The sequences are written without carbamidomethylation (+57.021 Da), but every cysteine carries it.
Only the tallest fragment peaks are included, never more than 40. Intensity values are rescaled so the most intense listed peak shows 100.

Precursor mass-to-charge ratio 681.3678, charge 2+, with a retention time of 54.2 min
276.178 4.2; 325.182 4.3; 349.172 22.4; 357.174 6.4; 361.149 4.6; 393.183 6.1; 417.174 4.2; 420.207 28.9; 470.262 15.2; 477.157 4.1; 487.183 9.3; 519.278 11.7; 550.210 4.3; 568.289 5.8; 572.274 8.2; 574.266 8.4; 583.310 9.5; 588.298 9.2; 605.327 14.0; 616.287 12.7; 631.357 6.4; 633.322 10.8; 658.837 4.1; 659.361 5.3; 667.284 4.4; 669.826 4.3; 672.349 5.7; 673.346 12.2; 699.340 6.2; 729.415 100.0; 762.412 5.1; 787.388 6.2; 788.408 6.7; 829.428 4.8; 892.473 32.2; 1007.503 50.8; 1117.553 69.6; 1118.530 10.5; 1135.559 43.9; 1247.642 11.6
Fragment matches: 349.17 -> y3 +SDK | 420.21 -> y4 +A | 519.28 -> y5 +V | 729.42 -> y7 +PL | 892.47 -> y8 +Y | 1007.50 -> y9 +D | 1135.56 -> y10 +Q | 568.29 -> y10(2+) | 470.26 -> b4 | 633.32 -> b5 +Y | 1117.55 -> y10-H2O | 1118.53 -> y10-NH3 | 605.33 -> a5 | 357.17 -> int. LQD | 583.31 -> int. PLVASD
Likeliest peptide: LLQDYPLVASDK, secure
Chemical formula: C62H100N14O20 | Calculated mass: 1360.7238 Da | Error: -2.0 ppm | Explained intensity: 73% | Bond coverage: 7 of 11 | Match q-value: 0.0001 | Neutral mass: 1360.721 Da | Order not shown by the fragments: P6-L7, S10-K12

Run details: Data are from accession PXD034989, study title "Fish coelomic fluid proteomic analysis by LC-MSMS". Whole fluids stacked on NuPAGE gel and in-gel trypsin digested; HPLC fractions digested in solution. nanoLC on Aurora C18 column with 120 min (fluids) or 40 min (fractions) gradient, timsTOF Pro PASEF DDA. Proteins were cut into peptides with trypsin. Acquired on timsTOF Pro.